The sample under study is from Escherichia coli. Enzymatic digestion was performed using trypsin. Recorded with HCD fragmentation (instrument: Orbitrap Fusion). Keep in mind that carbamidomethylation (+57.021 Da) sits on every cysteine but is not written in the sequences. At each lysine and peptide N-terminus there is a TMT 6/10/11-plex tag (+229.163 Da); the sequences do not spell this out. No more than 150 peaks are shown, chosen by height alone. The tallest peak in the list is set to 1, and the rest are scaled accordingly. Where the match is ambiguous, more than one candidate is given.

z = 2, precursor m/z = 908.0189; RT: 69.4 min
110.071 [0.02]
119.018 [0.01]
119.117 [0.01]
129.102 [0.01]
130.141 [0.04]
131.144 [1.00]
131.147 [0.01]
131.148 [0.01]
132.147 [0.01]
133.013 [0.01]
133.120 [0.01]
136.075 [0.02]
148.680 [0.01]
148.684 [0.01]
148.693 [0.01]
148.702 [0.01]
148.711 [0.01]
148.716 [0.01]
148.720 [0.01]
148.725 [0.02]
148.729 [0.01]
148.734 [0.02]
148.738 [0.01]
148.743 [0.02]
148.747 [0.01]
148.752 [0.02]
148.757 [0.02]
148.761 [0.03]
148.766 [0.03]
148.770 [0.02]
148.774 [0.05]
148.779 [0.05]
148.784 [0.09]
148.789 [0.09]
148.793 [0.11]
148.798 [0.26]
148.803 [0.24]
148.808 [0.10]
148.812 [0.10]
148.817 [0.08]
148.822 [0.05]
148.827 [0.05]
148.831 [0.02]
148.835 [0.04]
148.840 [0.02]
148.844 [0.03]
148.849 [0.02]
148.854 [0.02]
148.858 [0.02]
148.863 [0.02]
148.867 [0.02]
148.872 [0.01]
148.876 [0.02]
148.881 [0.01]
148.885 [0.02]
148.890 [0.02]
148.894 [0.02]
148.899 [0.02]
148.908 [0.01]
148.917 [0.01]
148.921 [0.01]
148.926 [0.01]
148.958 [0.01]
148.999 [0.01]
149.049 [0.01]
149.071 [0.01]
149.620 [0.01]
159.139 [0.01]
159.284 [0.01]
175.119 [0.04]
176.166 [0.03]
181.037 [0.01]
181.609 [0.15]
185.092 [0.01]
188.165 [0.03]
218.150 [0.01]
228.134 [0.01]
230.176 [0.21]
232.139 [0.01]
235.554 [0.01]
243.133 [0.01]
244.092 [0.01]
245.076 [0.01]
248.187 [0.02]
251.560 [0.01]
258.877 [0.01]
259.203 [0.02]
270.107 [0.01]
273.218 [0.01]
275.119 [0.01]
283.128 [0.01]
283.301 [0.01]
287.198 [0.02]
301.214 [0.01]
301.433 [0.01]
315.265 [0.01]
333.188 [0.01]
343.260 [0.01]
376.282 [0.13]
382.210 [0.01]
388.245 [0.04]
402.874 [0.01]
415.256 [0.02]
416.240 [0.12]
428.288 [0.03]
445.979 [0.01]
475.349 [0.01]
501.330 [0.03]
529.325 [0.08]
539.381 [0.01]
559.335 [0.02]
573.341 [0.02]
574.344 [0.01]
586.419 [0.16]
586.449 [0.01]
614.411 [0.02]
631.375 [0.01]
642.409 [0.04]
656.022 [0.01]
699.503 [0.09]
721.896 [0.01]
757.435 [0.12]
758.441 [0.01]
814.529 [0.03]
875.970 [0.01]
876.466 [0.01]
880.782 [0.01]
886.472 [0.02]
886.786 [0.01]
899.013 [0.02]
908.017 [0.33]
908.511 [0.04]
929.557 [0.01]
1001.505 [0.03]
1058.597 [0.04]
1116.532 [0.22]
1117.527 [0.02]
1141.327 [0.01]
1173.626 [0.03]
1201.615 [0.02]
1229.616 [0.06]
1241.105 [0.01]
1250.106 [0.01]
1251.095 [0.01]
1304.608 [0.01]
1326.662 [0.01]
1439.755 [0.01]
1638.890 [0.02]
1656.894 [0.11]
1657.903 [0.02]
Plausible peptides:
1. GEIIDEDDLPIK, confident
Elemental formula: C75[13C]8H137N15[15N]2O27 | Calculated mass: 1814.0079 Da | From protein: Serine--tRNA ligase (serS, P0A8L3) | Residues: 248-259 | Protein's organism: Escherichia coli
Interpreted peaks: tag reporter 130.141, tag reporter 131.144, tag reporter 131.147, tag reporter 131.148, tag reporter 13C 132.147, a1 259.203, b1 287.198, y1 376.282, a2 388.245, b2 416.240, a3 501.330, b3 529.325, y3 586.419, a4 614.411, b4 642.409, y4 699.503, b5 757.435, b5 13C 758.441, y5 814.529, b6 886.472, prec-18^2 899.013, prec^2 908.017, y6 929.557, b7 1001.505, y7 1058.597, b8 1116.532, b8 13C 1117.527, y8 1173.626, a9 1201.615, b9 1229.616, b10 1326.662, b11 1439.755